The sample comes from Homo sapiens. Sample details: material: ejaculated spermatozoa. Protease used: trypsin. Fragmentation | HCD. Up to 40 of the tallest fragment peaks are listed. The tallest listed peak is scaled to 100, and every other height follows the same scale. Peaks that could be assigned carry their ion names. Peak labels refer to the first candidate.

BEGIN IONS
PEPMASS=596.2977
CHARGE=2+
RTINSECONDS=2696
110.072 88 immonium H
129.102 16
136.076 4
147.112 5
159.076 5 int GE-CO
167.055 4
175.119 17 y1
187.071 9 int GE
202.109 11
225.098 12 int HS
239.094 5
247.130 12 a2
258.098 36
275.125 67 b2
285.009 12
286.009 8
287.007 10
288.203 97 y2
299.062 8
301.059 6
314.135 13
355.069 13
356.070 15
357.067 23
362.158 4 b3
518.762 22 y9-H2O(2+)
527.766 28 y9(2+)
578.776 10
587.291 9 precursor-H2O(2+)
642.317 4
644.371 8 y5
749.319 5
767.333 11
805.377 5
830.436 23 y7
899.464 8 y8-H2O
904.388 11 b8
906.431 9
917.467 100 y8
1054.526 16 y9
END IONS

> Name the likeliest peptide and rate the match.
HHSGEIQDLR
Est. probability: 99%

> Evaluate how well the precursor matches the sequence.
Calc. m/z 596.2969, error +1.4 ppm.

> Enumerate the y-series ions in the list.
y1, y2, y5, y7, y8 and y9.